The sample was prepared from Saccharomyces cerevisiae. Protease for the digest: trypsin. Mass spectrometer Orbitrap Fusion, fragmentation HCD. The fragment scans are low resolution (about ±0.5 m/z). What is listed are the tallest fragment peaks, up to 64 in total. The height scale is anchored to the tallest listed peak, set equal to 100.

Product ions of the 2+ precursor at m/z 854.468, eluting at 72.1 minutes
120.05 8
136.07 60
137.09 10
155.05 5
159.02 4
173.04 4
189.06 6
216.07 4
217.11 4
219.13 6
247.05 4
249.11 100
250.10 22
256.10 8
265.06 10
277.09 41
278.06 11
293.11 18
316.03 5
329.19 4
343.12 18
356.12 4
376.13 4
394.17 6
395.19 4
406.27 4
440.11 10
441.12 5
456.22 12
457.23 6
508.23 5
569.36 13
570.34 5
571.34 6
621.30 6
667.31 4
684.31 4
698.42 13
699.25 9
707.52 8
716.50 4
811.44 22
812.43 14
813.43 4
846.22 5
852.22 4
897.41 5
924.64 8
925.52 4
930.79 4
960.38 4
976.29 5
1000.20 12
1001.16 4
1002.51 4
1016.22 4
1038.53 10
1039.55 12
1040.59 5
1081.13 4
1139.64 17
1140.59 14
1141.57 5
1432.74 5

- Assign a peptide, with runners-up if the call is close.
  YIYETNILELLSTK(+8) (99%)

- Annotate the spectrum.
  249.11  a2
277.09  b2
811.44  y7
343.12  y3
1139.64  y10
1140.59  y10+i
812.43  y7+i
569.36  y5
698.42  y6
456.22  y4
1038.53  y9
440.11  b3
707.52  y12-H2O(2+)
256.10  y2
924.64  y8
897.41  b7
155.05  y1
925.52  y8+i
406.27  y7(2+)
716.50  y12(2+)

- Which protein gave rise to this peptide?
  Exportin-1 (CRM1, P30822), residues 228 to 241.

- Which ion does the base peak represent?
  It is a2 at m/z 249.11: the first 2 residues (YI), charge 1+, minus CO.

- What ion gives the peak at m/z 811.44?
  At m/z 811.44 the ion is y7, which denotes the last 7 residues (LELLSTK), charge 1+.

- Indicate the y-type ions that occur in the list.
  y1, y2, y3, y4, y5, y6, y7, y8, y9, y10 and y12.